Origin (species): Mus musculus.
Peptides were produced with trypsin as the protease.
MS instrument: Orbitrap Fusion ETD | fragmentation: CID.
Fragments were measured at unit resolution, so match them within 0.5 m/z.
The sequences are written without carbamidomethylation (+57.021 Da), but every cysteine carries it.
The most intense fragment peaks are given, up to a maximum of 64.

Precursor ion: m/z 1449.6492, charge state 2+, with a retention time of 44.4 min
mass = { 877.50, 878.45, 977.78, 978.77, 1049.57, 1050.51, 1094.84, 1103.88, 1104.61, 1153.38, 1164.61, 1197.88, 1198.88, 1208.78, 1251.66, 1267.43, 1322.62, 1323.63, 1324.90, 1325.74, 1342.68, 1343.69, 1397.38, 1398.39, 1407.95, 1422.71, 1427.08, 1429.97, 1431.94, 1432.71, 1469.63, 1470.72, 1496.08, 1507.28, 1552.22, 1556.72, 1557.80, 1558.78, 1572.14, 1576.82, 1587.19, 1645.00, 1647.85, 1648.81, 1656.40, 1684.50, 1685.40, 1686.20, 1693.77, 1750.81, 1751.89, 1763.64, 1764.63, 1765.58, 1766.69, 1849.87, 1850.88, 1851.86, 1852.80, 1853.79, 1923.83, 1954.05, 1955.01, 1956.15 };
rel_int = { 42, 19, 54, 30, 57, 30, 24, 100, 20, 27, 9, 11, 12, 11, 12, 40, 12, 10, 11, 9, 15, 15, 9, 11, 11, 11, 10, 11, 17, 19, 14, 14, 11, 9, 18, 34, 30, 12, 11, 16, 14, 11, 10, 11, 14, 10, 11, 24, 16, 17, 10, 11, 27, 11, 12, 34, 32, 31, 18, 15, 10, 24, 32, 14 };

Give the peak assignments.
m/z 877.50: y8
m/z 1049.57: y10
m/z 1164.61: y11
m/z 1251.66: y12
m/z 1322.62: y13
m/z 1469.63: y14
m/z 1556.72: y15
m/z 1693.77: y16
m/z 1750.81: y17
m/z 1851.86: y18
m/z 1103.88: y22^2
m/z 1153.38: y23^2
m/z 1267.43: y25^2
m/z 1324.90: y26^2
m/z 1342.68: b13
m/z 1576.82: b15
m/z 1647.85: b16
m/z 1849.87: b18
m/z 878.45: y8 M+1
m/z 1050.51: y10 M+1
m/z 1323.63: y13 M+1
m/z 1343.69: b13 M+1
m/z 1470.72: y14 M+1
m/z 1557.80: y15 M+1
m/z 1648.81: b16 M+1
m/z 1751.89: y17 M+1
m/z 1850.88: b18 M+1
m/z 1852.80: y18 M+1

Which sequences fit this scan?
YSDVEVPASVTGHSFASDGDSGTCSPLR (confidence 99%)